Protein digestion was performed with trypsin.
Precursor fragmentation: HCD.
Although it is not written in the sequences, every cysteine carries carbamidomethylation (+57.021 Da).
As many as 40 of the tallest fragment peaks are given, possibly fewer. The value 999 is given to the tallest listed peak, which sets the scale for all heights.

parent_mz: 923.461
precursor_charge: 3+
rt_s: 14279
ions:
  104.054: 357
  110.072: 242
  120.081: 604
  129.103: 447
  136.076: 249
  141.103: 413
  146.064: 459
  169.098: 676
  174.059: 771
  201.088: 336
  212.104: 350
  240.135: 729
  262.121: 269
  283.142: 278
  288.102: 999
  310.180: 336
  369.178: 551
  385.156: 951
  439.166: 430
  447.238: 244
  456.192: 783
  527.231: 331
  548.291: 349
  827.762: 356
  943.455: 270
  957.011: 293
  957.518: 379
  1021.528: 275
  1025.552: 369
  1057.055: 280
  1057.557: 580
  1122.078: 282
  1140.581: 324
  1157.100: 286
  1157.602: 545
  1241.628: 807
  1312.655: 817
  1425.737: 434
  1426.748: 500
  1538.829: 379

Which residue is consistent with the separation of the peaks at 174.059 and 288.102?
The distance between the peaks is 114.043, which fits the residue mass of asparagine (N), 114.043.

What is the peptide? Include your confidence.
[Acetyl]-MNPAAEAEFNILLATDSYKVTHYK (prob. 99%)

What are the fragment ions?
b2 (288.102) | b3 (385.156) | y11 (1312.655) | y10 (1241.628) | b4 (456.192) | b1 (174.059) | int. PAA (240.135) | int. PA (169.098) | immonium F (120.081) | y18^2 13C (1057.557) | int. PAAE (369.178) | y20^2 13C (1157.602) | y12 13C (1426.748) | a1 (146.064) | y1-H2O (129.103) | y12 (1425.737) | b4-NH3 (439.166) | int. PA-CO (141.103) | y13 (1538.829) | y16^2 13C (957.518) | y8 (1025.552) | immonium M (104.054) | y22^3 (827.762) | int. NP (212.104) | y4 (548.291) | y2 (310.180) | int. AE (201.088) | b5 (527.231) | y9 (1140.581) | y16^2 (957.011) | y20^2 (1157.100) | y18^2 (1057.055) | int. NPA (283.142) | y17^2 (1021.528) | int. FN (262.121) | immonium Y (136.076) | y3 (447.238) | immonium H (110.072)